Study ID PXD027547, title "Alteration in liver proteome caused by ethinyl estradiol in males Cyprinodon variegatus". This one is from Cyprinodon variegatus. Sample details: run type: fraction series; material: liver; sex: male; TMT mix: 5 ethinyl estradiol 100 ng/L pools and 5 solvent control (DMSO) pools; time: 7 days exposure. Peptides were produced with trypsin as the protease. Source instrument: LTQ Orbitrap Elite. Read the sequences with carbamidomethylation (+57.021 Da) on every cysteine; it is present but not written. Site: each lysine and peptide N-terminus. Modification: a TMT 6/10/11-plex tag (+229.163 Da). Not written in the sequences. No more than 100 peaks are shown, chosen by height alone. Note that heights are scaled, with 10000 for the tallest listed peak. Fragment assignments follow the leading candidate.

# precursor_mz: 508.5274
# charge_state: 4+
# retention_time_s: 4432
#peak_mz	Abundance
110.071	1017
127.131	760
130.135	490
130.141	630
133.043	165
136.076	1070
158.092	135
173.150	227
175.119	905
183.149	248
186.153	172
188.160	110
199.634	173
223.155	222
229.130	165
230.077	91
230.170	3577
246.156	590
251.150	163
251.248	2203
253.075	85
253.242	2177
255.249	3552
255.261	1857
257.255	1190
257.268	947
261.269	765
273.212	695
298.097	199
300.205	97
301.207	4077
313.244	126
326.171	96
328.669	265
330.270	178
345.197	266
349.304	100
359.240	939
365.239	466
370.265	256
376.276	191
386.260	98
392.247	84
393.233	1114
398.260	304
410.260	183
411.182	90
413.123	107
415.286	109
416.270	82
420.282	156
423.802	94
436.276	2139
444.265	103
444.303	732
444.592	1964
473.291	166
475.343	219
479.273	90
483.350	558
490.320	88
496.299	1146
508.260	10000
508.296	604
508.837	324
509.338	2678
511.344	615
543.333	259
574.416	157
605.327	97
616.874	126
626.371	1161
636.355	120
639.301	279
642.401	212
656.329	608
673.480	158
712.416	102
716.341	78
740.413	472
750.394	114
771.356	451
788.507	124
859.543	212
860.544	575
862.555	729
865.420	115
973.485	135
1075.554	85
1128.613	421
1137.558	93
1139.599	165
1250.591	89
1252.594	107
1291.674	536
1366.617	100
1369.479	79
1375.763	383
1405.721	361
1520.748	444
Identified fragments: 175.12 is y1 +R; 246.16 is y2 +A; 359.24 is y3 +L; 496.30 is y4 +H; 656.33 is y5 +C; 328.67 is y5++; 771.36 is y6 +D; 1128.61 is y7 +K; 1291.67 is y8 +Y; 1405.72 is y9 +N; 1520.75 is y10 +D; 301.21 is b1 +A; 398.26 is b2 +P; 511.34 is b3 +I; 626.37 is b4 +D; 740.41 is b5 +N; 1375.76 is b8 +YKD; 158.09 is y1-NH3; 229.13 is y2-NH3; 479.27 is y4-NH3; 639.30 is y5-NH3; 273.21 is a1; 370.27 is a2; 483.35 is a3; 712.42 is a5; 326.17 is internal PID; 411.18 is internal CHL; 413.12 is internal DCH; 636.36 is internal YKD; 750.39 is internal DNYK; 110.07 is Imm-H; 133.04 is Imm-C(cam); 136.08 is Imm-Y; 230.17 is tag ion; 127.13 is tag reporter; 130.14 is tag reporter; 130.14 is tag reporter
Peptide: APIDNYKDCHLAR
Reliability: 99%
Mods: only the fixed ones; Theoretical neutral mass: 2030.0773 Da; Mass error: +1.6 ppm; Explained intensity: 37%; Bond coverage: 12 of 12; Organism: Cyprinodon variegatus; Measured neutral mass: 2030.080 Da; Order not shown by the fragments: none